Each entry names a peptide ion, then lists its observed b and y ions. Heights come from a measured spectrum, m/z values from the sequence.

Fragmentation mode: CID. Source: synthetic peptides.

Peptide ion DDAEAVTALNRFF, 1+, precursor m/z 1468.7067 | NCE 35
pk 767.420 20 y6
pk 868.468 20 y7
pk 967.536 20 y8
pk 1038.573 230 y9
pk 1156.559 80 b11
pk 1167.616 10 y10
pk 1238.653 999 y11
pk 1303.628 50 b12
pk 1353.680 480 y12

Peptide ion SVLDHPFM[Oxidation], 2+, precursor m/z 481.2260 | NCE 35
pk 166.053 30 y1
pk 187.108 260 b2
pk 300.192 50 b3
pk 325.169 390 b6++
pk 388.176 160 y6++
pk 410.174 80 y3
pk 415.219 20 b4
pk 437.710 50 y7++
pk 547.233 30 y4
pk 552.278 50 b5
pk 662.260 170 y5
pk 775.344 999 y6
pk 796.399 60 b7

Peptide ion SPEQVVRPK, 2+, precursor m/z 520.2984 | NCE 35
pk 185.092 120 b2
pk 244.166 460 y2
pk 250.171 20 y4++
pk 314.135 190 b3
pk 363.735 80 y6++
pk 398.719 120 b7++
pk 400.267 729 y3
pk 428.256 310 y7++
pk 442.193 410 b4
pk 447.246 40 b8++
pk 476.782 749 y8++
pk 499.335 999 y4
pk 541.262 280 b5
pk 598.404 629 y5
pk 640.330 170 b6
pk 726.462 619 y6
pk 796.431 979 b7
pk 855.505 270 y7

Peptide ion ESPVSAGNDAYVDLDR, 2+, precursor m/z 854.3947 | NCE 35
pk 290.146 30 y2
pk 403.230 70 y3
pk 413.203 30 b4
pk 500.235 20 b5
pk 518.257 260 y4
pk 571.272 50 b6
pk 617.325 210 y5
pk 628.294 20 b7
pk 648.297 50 y12++
pk 742.337 10 b8
pk 746.357 999 y14++
pk 780.389 160 y6
pk 789.873 30 y15++
pk 928.401 30 b10
pk 966.453 80 y8
pk 1080.496 80 y9
pk 1091.464 40 b11
pk 1137.517 450 y10
pk 1190.532 70 b12
pk 1208.554 190 y11
pk 1295.586 290 y12
pk 1305.559 20 b13
pk 1394.655 10 y13
pk 1418.643 10 b14
pk 1491.707 10 y14
pk 1533.670 10 b15

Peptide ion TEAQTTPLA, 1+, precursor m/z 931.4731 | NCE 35
pk 300.192 63 y3
pk 302.135 32 b3
pk 401.239 74 y4
pk 430.193 63 b4
pk 502.287 42 y5
pk 531.241 42 b5
pk 630.346 42 y6
pk 632.289 999 b6
pk 701.383 84 y7
pk 729.341 11 b7
pk 842.425 210 b8